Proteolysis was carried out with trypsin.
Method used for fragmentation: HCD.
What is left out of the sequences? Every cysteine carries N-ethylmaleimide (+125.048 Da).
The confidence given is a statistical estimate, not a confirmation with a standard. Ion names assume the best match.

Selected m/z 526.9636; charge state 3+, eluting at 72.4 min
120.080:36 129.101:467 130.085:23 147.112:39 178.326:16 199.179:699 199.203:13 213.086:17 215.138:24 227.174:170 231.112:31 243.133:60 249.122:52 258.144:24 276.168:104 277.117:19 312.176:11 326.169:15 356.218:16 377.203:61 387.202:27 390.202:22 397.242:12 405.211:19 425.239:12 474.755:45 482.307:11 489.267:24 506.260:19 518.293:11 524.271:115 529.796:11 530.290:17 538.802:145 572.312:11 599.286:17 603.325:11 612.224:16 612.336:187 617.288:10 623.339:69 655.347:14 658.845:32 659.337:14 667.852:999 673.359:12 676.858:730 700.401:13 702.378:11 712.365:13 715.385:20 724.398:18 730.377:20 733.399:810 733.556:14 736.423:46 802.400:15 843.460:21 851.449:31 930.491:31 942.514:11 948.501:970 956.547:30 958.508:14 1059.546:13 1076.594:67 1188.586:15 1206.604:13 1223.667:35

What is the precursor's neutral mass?
That works out to 1577.869 Da: (m/z − 1.00728) × 3.

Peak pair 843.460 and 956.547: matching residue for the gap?
Peak-to-peak difference 113.087; matches leucine or isoleucine (L/I), residue mass 113.084.

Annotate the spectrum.
  120.080 imm. F
  129.101 y1-H2O
  130.085 y1-NH3
  147.112 y1
  199.179 a2
  213.086 int. PD
  215.138 int. IE-CO
  227.174 b2
  231.112 int. FT-H2O
  243.133 int. IE
  249.122 int. FT
  258.144 y2-H2O
  276.168 int. FK
  277.117 int. EF
  312.176 y5++
  326.169 int. PDI
  356.218 b3
  377.203 y3
  387.202 int. EFK-H2O
  390.202 int. IEF
  405.211 int. EFK
  425.239 int. PDIV
  474.755 y8++
  489.267 y12+++
  506.260 y4-H2O
  518.293 int. IEFK
  524.271 y4
  529.796 y9-H2O++
  530.290 y9-NH3++
  538.802 y9++
  603.325 y10-H2O++
  612.336 y10++
  623.339 y5
  667.852 y11-H2O++
  673.359 int. PDIVFT
  676.858 y11++
  724.398 y12-H2O++
  733.399 y12++
  736.423 y6
  843.460 b7
  851.449 y7
  930.491 y8-H2O
  948.501 y8
  956.547 b8
  1076.594 y9
  1223.667 y10

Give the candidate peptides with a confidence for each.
{"IIEFKPDIVFTEK": "99%"}